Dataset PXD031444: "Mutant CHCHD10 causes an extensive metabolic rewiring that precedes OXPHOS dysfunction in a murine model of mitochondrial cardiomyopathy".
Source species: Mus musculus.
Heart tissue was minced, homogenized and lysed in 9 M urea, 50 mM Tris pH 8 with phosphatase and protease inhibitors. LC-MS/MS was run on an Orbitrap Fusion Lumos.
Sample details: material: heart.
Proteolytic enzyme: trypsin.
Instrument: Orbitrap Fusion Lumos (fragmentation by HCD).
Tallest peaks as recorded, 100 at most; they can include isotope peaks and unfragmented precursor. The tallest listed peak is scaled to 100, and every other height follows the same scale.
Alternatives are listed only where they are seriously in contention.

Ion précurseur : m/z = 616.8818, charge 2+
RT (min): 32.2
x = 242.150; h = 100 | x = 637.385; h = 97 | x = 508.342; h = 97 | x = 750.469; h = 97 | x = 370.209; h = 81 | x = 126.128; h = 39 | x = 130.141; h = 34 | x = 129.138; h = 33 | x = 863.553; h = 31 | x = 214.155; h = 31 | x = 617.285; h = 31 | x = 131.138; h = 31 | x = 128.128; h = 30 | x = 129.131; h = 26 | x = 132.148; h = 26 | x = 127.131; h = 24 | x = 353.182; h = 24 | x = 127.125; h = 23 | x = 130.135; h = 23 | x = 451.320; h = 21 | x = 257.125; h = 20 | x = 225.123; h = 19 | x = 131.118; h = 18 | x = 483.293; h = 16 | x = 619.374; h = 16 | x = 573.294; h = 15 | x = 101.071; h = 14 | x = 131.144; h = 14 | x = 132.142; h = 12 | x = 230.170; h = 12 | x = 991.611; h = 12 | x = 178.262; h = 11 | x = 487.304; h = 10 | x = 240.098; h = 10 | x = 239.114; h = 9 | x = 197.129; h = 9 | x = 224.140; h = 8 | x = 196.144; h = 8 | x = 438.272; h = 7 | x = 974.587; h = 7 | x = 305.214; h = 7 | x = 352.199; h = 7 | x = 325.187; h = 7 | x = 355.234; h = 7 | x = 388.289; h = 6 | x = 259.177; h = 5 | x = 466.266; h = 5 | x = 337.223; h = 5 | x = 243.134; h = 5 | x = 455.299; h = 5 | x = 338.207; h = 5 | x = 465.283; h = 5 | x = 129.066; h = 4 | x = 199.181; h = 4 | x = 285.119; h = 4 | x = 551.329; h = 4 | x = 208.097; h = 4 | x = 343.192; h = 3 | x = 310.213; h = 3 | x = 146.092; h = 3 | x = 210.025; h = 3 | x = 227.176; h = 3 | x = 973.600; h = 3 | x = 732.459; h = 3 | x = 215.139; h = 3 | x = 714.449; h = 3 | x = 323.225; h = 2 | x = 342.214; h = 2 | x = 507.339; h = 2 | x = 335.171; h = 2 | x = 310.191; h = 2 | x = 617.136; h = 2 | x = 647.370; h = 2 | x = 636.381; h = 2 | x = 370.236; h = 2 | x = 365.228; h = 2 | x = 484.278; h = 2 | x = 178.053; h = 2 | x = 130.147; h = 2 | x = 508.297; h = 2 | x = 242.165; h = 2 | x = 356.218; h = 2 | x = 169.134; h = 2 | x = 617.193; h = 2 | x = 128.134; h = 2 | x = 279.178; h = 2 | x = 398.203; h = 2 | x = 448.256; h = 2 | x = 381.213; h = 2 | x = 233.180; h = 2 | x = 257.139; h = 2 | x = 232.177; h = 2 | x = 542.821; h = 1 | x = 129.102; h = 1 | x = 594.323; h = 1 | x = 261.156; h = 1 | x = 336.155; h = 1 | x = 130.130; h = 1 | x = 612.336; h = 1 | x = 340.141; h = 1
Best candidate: IQQIIEGK[TMTpro]
Chance of being right: 0.99
Mods: a TMTpro tag on K8 | Chemical formula: C49[13C]7H98N12[15N]2O16 | Mass error: +2.4 ppm | Stretches of unproven order: I1-Q2
Explained peaks: b2 at 242.15; y3 at 637.39; y2 at 508.34; y4 at 750.47; b3 at 370.21; tag reporter at 126.13; tag reporter at 130.14; tag reporter at 129.14; y5 at 863.55; a2 at 214.16; tag reporter at 131.14; tag reporter at 128.13; tag reporter at 129.13; tag reporter at 132.15; tag reporter at 127.13; b3-17 at 353.18; tag reporter at 127.13; tag reporter at 130.14; y1 at 451.32; internal-QQ at 257.13; b2-17 at 225.12; b4 at 483.29; y3-18 at 619.37; immonium Q at 101.07; tag reporter at 131.14; tag reporter at 132.14; y6 at 991.61; y6-18(2+) at 487.30; b2-18 at 224.14; y6-17 at 974.59; whole tag at 305.21; b3-18 at 352.20; internal-QII at 355.23; b4-17 at 466.27; internal-IE at 243.13; a4 at 455.30; internal-IIE-18 at 338.21; b4-18 at 465.28; internal-II-28 at 199.18; y7-18(2+) at 551.33; internal-II at 227.18; y6-18 at 973.60; y4-18 at 732.46; internal-IE-28 at 215.14; a3 at 342.21; internal-QIIE at 484.28; tag reporter at 130.15; internal-IIE at 356.22; tag reporter at 128.13; tag reporter at 130.13